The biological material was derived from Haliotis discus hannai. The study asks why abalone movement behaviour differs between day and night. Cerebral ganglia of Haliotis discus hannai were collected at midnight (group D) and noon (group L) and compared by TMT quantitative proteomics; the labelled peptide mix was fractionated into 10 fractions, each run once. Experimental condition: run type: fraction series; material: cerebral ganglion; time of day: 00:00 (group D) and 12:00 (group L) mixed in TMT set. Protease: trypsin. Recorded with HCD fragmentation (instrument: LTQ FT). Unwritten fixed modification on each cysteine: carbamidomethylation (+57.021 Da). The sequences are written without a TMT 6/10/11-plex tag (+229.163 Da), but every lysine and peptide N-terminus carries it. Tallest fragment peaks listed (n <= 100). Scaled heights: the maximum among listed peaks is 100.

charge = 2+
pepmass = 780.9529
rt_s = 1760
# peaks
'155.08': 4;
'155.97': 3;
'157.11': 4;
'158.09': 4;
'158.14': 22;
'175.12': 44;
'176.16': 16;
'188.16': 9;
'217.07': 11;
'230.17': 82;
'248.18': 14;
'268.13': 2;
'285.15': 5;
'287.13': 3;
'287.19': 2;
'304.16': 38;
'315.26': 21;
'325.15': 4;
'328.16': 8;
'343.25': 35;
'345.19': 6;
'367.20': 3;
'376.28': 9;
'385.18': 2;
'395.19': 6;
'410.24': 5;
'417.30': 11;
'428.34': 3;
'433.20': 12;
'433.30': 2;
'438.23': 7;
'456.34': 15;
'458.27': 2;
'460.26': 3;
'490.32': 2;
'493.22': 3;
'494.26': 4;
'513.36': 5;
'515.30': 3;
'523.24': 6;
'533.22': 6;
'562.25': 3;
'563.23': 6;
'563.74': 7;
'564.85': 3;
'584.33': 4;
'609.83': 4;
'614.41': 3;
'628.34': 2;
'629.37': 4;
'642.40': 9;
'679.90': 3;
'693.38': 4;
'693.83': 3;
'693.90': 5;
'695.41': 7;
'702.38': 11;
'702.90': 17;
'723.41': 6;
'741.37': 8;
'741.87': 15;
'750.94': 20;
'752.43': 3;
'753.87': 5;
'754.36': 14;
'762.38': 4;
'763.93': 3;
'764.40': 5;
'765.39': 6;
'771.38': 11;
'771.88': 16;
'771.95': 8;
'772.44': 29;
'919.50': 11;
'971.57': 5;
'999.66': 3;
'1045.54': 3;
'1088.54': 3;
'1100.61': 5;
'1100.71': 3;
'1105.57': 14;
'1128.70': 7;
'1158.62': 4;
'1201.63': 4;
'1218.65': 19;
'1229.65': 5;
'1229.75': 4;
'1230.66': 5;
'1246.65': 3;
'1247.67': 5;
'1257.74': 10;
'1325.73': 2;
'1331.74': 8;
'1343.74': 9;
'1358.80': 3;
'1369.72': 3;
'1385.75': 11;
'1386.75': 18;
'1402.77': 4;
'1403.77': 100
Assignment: LLGEKEEER
Confidence: firm
Modified residues: only the fixed ones; Monoisotopic mass: 1559.8925 Da; Mass error: -0.8 ppm; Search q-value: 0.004; Observed mass: 1559.891 Da; Cleavage: one end was not made by the enzyme; Order not fixed by the main ion series: none
Explained peaks: 157.11 [y_1-H2O+] | 158.09 [y_1-NH3+] | 175.12 [y_1+] | 230.17 [intact tag] | 287.13 [y_2-NH3+] | 304.16 [y_2+] | 315.26 [a_1+] | 343.25 [b_1+] | 428.34 [a_2+] | 433.20 [y_3+] | 456.34 [b_2+] | 460.26 [y_5++] | 513.36 [b_3+] | 562.25 [y_4+] | 564.85 [b_6++] | 609.83 [y_8++] | 614.41 [a_4+] | 629.37 [b_7++] | 642.40 [b_4+] | 693.90 [b_8++] | 771.95 [p-H2O++] | 772.44 [p-NH3++] | 919.50 [y_5+] | 999.66 [b_5+] | 1088.54 [y_7-NH3+] | 1100.71 [a_6+] | 1105.57 [y_7+] | 1128.70 [b_6+] | 1201.63 [y_8-NH3+] | 1218.65 [y_8+] | 1229.75 [a_7+] | 1257.74 [b_7+]